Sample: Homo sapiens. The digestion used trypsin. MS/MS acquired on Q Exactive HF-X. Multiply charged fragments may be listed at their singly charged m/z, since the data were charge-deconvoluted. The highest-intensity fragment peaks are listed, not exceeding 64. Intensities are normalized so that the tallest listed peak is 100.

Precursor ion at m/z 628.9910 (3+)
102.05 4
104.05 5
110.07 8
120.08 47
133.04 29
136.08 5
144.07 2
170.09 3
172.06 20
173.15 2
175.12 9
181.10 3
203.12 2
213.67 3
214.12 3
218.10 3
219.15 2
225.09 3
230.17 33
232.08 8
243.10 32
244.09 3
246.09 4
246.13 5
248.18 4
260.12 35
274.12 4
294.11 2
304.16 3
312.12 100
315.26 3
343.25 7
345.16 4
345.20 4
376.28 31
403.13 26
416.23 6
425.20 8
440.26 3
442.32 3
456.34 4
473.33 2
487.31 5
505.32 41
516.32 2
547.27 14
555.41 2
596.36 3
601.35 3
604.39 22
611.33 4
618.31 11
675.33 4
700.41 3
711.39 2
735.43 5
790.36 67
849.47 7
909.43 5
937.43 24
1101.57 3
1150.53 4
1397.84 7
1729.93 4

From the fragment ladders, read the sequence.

The precursor ion (m/z 628.9910, charge 3+) has a neutral mass of 1883.951 Da.

y ladder from the C-terminus, baseline water + proton = 19.018:
y1 376.28: +357.26 = K(+229.16)
y2 505.32: +129.04 = E
y3 604.39: +99.07 = V
y4 735.43: +131.04 = M
y5 849.47: +114.04 = N
The whole peptide (MH+) lies 1035.49 above the last y ion, matching a stretch of undetermined residues

b series, N-terminal residue first, counted from a proton (1.007):
b1 345.20: +344.19 = D with the terminal +229.16
b2 416.23: +71.03 = A
b3 547.27: +131.04 = M
b4 618.31: +71.04 = A
b5 675.33: +57.02 = G
b6 790.36: +115.03 = D
b7 937.43: +147.07 = F
b9 1150.53: +213.10 = a gap (could be N + V, in either order)

From b 937.43, y 849.47 and the neutral mass: 99.07 = V

The peptide in the match is [TMT6plex]-DAMAGDFVNMVEK[TMT6plex], at 1883.953 Da by calculation.

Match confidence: 0.99
Peak assignments: 102.05 [Imm-E] | 104.05 [Imm-M] | 120.08 [Imm-F] | 214.12 [VN internal] | 218.10 [NM-CO internal] | 230.17 [whole tag] | 244.09 [AGD internal] | 246.09 [NM internal] | 274.12 [AMA internal] | 345.16 [VNM internal] | 345.20 [b1] | 376.28 [y1] | 416.23 [b2] | 487.31 [y2-H2O] | 505.32 [y2] | 547.27 [b3] | 604.39 [y3] | 618.31 [b4] | 675.33 [b5] | 735.43 [y4] | 790.36 [b6] | 849.47 [y5] | 909.43 [a7] | 937.43 [b7] | 1150.53 [b9]